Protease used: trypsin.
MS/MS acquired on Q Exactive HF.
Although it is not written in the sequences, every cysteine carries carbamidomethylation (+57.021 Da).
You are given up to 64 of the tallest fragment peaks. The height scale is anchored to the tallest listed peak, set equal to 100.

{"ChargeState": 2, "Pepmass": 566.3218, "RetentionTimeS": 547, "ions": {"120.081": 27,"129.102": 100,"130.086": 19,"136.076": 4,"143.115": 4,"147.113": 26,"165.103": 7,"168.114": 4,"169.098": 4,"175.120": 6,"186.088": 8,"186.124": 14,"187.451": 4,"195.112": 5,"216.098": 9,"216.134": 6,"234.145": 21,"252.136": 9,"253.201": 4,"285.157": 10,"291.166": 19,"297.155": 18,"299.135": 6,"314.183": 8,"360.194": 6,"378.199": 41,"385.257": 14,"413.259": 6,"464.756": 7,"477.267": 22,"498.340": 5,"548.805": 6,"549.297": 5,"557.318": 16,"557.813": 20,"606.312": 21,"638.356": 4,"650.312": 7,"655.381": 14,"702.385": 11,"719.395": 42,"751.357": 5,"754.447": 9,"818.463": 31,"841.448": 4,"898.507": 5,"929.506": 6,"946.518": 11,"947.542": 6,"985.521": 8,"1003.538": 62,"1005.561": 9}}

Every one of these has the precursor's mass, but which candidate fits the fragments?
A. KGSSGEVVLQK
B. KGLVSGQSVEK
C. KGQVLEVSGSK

The peptide is KGQVLEVSGSK (C). For the b and y ions, the match counts are 6 for A, 5 for B and 15 for C.

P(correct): 99%
Explained peaks: 129.102 [y1-18]; 130.086 [y1-17]; 147.113 [y1]; 168.114 [b2-18]; 169.098 [b2-17]; 186.088 [internal GQ]; 186.124 [b2]; 216.134 [y2-18]; 234.145 [y2]; 285.157 [internal GQV]; 291.166 [y3]; 297.155 [b3-17]; 314.183 [b3]; 378.199 [y4]; 464.756 [y9-18^2]; 477.267 [y5]; 557.318 [precursor-18^2]; 557.813 [precursor-17^2]; 606.312 [y6]; 638.356 [b6-17]; 655.381 [b6]; 719.395 [y7]; 754.447 [b7]; 818.463 [y8]; 898.507 [b9]; 946.518 [y9]; 1003.538 [y10]